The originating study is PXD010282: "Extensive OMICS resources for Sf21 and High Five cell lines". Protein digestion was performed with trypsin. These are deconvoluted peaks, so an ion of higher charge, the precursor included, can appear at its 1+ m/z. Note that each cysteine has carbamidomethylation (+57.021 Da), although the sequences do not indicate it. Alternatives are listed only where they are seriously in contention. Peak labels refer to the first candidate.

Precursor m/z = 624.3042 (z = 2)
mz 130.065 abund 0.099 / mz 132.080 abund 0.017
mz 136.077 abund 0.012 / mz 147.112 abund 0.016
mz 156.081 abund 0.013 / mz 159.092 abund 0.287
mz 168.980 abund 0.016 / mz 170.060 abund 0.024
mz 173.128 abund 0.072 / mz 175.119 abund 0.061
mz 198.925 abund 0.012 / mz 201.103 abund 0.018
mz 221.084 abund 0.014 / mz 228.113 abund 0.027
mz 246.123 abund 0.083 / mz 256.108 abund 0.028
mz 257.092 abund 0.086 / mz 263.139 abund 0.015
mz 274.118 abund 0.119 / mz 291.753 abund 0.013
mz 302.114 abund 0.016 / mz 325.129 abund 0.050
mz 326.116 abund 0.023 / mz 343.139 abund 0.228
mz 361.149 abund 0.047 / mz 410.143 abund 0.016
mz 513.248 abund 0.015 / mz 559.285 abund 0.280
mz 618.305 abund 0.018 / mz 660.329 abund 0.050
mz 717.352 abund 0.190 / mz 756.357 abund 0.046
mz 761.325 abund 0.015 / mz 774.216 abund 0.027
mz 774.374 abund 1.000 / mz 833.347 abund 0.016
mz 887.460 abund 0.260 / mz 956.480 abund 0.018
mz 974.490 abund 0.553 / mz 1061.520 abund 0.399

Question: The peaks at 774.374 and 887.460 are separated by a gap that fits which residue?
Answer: Gap: 113.086 | Match: leucine or isoleucine (L/I) | Residue mass: 113.084

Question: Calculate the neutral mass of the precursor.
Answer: By the relation M = (m/z − 1.00728) × 2, M is 1246.594 Da.

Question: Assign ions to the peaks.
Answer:
- y1 +R, 175.119
- y5, 559.285
- y6 +T, 660.329
- y7 +G, 717.352
- y8 +G, 774.374
- y9 +I, 887.460
- y10 +S, 974.490
- y11 +S, 1061.520
- b2 +WS, 274.118
- b3 +S, 361.149
- y8-H2O, 756.357
- y10-H2O, 956.480
- b2-H2O, 256.108
- b3-H2O, 343.139
- b5-H2O, 513.248
- a2, 246.123
- immonium W, 159.092

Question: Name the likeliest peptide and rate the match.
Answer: WSSIGGTPSAER
Match confidence: secure